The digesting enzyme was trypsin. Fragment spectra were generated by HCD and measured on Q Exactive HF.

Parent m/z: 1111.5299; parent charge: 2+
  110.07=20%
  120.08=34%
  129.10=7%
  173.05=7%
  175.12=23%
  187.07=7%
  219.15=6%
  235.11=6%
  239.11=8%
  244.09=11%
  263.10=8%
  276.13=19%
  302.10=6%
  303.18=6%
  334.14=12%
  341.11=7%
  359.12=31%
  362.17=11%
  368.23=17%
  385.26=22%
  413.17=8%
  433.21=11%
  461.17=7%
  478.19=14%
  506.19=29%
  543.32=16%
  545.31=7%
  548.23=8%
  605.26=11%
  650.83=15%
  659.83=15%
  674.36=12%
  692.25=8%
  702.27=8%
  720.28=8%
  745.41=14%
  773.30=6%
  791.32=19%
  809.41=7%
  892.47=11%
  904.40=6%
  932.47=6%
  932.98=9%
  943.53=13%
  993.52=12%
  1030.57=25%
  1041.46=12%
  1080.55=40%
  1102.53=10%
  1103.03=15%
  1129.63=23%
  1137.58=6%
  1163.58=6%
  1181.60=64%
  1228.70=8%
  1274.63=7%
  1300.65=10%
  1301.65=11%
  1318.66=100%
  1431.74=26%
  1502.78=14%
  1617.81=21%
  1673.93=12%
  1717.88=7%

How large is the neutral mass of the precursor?
2221.045 Da; that is (m/z − 1.00728) times 2.

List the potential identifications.
GDADFVDAIHTSTFAMGTPIR [99%]

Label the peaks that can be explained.
y1+ +R = 175.12, y3+ +PI = 385.26, y5+ +GT = 543.32, y6+ +M = 674.36, y7+ +A = 745.41, y8+ +F = 892.47, y9+ +T = 993.52, y10+ +S = 1080.55, y11+ +T = 1181.60, y12+ +H = 1318.66, y12++ = 659.83, y13+ +I = 1431.74, y14+ +A = 1502.78, y15+ +D = 1617.81, y15++ = 809.41, y17++ +FV = 932.47, b2+ +GD = 173.05, b3+ +A = 244.09, b4+ +D = 359.12, b5+ +F = 506.19, b6+ +V = 605.26, b7+ +D = 720.28, b8+ +A = 791.32, b9+ +I = 904.40, b10+ +H = 1041.46, y3-NH3+ = 368.23, y11-H2O+ = 1163.58, y12-H2O+ = 1300.65, y12-H2O++ = 650.83, b4-H2O+ = 341.11, b7-H2O+ = 702.27, b8-H2O+ = 773.30, a5+ = 478.19, precursor-H2O++ = 1102.53, precursor-NH3++ = 1103.03, internal DF-CO = 235.11, internal HT = 239.11, internal DF = 263.10, internal DAD = 302.10, internal ADF = 334.14, internal DFV = 362.17, internal ADFV = 433.21, immonium H = 110.07, immonium F = 120.08, y17++ 13C = 932.98, y12-H2O+ 13C = 1301.65

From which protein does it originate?
Vitellogenin-3 (Yp3, P06607), residues 291 to 311 (shared; other genes: 1).